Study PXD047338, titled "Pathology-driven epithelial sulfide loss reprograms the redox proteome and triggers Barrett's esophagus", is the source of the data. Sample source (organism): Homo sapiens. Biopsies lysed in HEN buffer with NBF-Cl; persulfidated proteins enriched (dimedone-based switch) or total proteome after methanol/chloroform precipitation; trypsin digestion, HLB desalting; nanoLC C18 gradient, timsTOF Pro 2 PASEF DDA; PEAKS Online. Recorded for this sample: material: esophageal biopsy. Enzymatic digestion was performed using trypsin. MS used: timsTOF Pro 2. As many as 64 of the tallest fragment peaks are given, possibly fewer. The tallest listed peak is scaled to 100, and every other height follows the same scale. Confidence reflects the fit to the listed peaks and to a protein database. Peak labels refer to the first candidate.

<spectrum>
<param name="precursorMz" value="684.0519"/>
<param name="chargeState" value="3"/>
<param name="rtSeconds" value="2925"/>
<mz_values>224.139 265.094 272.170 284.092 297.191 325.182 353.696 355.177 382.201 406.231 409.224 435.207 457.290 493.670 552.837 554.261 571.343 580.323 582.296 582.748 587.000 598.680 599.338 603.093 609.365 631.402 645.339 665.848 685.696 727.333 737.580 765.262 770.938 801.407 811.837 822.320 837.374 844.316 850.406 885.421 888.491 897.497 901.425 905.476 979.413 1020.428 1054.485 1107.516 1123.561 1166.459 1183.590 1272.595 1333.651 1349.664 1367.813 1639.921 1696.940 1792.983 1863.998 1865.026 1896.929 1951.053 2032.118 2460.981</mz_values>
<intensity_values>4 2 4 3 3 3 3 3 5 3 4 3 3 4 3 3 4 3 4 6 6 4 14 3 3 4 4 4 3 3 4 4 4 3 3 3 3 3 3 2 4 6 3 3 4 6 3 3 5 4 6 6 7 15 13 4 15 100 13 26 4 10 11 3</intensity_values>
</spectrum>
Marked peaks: y4++ = 224.139, y18 = 1792.983, y20 +SA = 1951.053, y5-NH3++ = 272.170, y18-NH3++ = 888.491, int. PGVQGD = 554.261
Peptide candidates:
  VSAPGVQGDVKGPQVALKGSR [weak, 60%]
  other [weak, 40%]
Measured neutral mass: 2049.134 Da